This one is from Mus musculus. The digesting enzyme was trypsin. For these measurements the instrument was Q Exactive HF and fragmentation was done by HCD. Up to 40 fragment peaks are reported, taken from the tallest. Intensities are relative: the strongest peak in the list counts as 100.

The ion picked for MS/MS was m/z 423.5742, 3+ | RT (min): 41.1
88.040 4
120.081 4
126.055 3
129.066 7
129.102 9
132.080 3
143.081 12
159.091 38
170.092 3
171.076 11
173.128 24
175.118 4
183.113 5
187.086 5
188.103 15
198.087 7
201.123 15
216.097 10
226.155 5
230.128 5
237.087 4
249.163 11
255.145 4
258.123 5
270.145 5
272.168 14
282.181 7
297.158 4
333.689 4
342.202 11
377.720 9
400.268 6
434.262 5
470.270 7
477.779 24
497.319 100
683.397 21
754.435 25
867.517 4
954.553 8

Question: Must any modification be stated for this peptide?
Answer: No, none to report.

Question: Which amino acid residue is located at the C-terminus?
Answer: R (arginine).

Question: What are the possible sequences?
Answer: NTVSLAWPKPR
Confidence: 99%

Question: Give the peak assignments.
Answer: 175.118 is y_1, 272.168 is y_2, 400.268 is y_3, 497.319 is y_4, 249.163 is y_4++, 683.397 is y_5, 342.202 is y_5++, 754.435 is y_6, 377.720 is y_6++, 867.517 is y_7, 434.262 is y_7++, 954.553 is y_8, 477.779 is y_8++, 216.097 is b_2, 255.145 is y_2-NH3, 333.689 is y_5-NH3++, 198.087 is b_2-H2O, 297.158 is b_3-H2O, 188.103 is a_2, 173.128 is TV-CO internal, 183.113 is TV-H2O internal, 201.123 is TV internal, 226.155 is PK internal, 230.128 is AW-CO internal, 258.123 is AW internal, 159.091 is imm W